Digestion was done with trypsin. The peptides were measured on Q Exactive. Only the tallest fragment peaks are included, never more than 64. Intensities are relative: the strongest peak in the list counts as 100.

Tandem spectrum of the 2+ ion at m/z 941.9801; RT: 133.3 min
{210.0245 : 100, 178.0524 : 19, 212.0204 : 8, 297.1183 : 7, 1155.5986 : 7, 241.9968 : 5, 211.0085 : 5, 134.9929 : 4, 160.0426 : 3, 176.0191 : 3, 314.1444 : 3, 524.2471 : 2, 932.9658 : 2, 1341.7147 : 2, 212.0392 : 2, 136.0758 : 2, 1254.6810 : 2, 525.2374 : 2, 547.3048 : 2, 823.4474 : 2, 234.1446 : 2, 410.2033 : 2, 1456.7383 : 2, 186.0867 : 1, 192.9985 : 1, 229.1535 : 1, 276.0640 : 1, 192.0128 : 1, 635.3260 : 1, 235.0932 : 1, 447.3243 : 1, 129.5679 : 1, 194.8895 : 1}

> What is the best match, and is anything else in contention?
QGQLDSVGGFAYLAELSK (firm, 99%)

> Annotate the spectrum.
immonium Y 136.08, b2+ 186.09, y2+ 234.14, b3-NH3+ 297.12, b3+ 314.14, b4-NH3+ 410.20, b5-H2O+ 524.25, b5-NH3+ 525.24, y5+ 547.30, y7+ 823.45, parent-H2O++ 932.97, y11+ 1155.60, y12+ 1254.68, y13+ 1341.71, y14+ 1456.74

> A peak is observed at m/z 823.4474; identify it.
m/z 823.4474 is identified as y7+, representing the last 7 residues (YLAELSK), charge 1+.

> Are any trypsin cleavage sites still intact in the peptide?
Zero.